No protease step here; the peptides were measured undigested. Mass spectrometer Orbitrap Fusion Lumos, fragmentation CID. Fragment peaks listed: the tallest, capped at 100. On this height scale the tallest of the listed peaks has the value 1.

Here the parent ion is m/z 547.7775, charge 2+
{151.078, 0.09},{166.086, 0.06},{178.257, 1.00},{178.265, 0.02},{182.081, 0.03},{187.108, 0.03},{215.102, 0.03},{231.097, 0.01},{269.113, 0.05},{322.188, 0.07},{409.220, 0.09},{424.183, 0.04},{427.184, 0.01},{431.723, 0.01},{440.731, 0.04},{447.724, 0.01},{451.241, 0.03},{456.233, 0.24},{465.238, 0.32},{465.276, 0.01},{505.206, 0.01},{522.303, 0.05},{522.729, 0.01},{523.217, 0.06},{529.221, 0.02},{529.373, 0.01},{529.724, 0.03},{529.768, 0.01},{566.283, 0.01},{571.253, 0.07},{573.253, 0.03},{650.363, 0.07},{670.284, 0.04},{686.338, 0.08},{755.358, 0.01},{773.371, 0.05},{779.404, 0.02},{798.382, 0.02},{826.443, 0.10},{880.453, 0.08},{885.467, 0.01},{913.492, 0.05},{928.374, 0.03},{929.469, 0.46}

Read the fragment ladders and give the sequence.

Neutral mass 1093.540 Da (precursor m/z 547.7775, 2+).

y series read C-terminus first; origin at water plus a proton (19.018):
y1 166.086: +147.068 = F
y2 322.188: +156.102 = R
y3 409.220: +87.032 = S
y4 522.303: +113.083 = L/I
y5 650.363: +128.060 = Q
y6 779.404: +129.041 = E
y7 880.453: +101.049 = T
Spacing between the final y ion and MH+: 214.09 = a gap that may be D + V (this step gives no order)

For the b series, read from the N-terminus and start from a proton (1.007):
b2 215.102: +214.095 = a gap that may be D + V (this step gives no order)
b? 573.253: +358.151 = an unresolved gap
b? 686.338: +113.085 = L/I
b? 773.371: +87.033 = S
b? 929.469: +156.098 = R
Step from the final b ion to the whole peptide (MH+ - H2O): 147.07 = F

That gives [214.095 Da]TEQLSRF; these steps do not settle the rest. Mass does not tell L from I, so L stands for either.

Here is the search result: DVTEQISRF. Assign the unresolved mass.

214.095 = DV (calculated 214.095)
The peptide's calculated mass is 1093.540 Da.

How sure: confident
Fragment matches:
y1 166.086
a2 187.108
b2 215.102
internal TE 231.097
y2 322.188
y3 409.220
b4-H2O 427.184
y7-H2O²⁺ 431.723
y7²⁺ 440.731
b8-H2O²⁺ 456.233
b8²⁺ 465.238
y4 522.303
b5 573.253
y5 650.363
b6 686.338
b7-H2O 755.358
b7 773.371
y6 779.404
y7 880.453
b8 929.469